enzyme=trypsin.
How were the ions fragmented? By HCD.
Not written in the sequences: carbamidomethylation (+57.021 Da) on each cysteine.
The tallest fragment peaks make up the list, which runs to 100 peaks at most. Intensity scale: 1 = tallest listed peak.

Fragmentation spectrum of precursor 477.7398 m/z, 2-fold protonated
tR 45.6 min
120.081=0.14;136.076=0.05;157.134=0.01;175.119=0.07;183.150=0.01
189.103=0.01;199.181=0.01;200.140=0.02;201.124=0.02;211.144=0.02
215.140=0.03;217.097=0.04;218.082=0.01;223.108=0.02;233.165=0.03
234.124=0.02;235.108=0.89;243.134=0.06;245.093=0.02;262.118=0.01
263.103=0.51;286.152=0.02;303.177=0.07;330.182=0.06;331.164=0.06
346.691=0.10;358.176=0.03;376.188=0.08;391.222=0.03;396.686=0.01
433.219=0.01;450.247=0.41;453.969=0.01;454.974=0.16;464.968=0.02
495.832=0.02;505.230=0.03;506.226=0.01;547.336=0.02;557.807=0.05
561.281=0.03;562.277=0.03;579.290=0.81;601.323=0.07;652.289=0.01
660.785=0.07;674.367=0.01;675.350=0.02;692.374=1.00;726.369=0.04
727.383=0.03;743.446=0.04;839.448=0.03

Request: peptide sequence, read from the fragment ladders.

Precursor at m/z 477.7398 and 2+, hence neutral mass 953.465 Da.

y series, read from the C-terminus, starting from water plus a proton (19.018):
y1 175.119: +156.101 = R
y2 303.177: +128.058 = Q
y3 450.247: +147.070 = F
y4 579.290: +129.043 = E
y5 692.374: +113.084 = L/I
y6 839.448: +147.074 = F
The last y ion falls 115.02 short of MH+, which corresponds to a mass that would fit D

Reading the b ions from the N-terminus, with a proton (1.007) as the start:
b2 263.103: +262.096 = a gap consistent with D + F, or M + M
b3 376.188: +113.085 = L/I
b4 505.230: +129.042 = E
Subtract the last b ion from the whole peptide (MH+, less water): 431.23 = an unresolved gap

These steps get as far as [115.02]FLEFQR, leaving the gaps open. Read L as L or I.

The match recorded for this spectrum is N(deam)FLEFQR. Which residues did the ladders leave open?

The gap of 115.02 is N(deam), calculated 115.027.
Total: 953.461 Da calculated, 953.465 Da from the precursor.

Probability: 99%
Fragment assignments: immonium F at 120.081, y(1) at 175.119, LE-28 internal at 215.140, a(2) at 235.108, LE internal at 243.134, b(2)-18 at 245.093, b(2) at 263.103, y(2)-17 at 286.152, y(2) at 303.177, y(5)^2 at 346.691, b(3)-18 at 358.176, b(3) at 376.188, y(3)-17 at 433.219, y(3) at 450.247, b(4) at 505.230, y(4)-18 at 561.281, y(4) at 579.290, y(5)-18 at 674.367, y(5)-17 at 675.350, y(5) at 692.374, y(6) at 839.448